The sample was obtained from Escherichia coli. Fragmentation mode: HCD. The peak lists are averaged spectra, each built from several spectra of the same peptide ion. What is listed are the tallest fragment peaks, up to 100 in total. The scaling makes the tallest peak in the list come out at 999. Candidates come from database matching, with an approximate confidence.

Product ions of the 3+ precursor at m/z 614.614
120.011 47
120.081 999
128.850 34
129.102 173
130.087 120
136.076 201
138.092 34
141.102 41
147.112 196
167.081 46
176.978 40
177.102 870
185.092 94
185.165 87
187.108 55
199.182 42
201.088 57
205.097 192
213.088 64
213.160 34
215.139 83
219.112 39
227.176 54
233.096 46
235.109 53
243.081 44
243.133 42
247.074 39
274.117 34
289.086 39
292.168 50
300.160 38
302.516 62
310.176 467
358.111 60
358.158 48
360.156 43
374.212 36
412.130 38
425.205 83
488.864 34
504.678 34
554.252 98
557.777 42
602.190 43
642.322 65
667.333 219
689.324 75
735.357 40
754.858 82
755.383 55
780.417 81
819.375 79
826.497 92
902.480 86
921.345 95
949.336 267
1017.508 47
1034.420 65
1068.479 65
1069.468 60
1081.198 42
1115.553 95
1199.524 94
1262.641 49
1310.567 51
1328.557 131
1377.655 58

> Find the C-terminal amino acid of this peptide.
Residue: lysine (K).

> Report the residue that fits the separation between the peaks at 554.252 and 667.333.
The gap equals 113.081 and corresponds to leucine or isoleucine (L/I), which has a residue mass of 113.084.

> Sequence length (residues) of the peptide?
The peptide has 15 residues.

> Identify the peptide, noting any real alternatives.
* GFEMDFAELLLEDYK + a sodium ion in place of a proton (+21.982 Da) (site open) | 0.99

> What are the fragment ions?
147.112: y1, 310.176: y2, 425.205: y3, 554.252: y4, 667.333: y5, 780.417: y6, 1115.553: y9, 1262.641: y10, 1377.655: y11, 689.324: y11++, 754.858: y12++, 819.375: y13++, 205.097: b2, 949.336: b8, 129.102: y1-H2O, 130.087: y1-NH3, 292.168: y2-H2O, 177.102: a2, 921.345: a8, 199.182: internal-LL-CO, 215.139: internal-LE-CO, 219.112: internal-FA, 227.176: internal-LL, 243.133: internal-LE, 247.074: internal-MD, 358.158: internal-LED, 120.081: immonium F, 136.076: immonium Y

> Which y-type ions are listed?
y1, y2, y3, y4, y5, y6, y9, y10, y11, y12 and y13.

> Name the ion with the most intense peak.
Ion: immonium F. m/z: 120.081. Corresponds to the immonium ion of phenylalanine.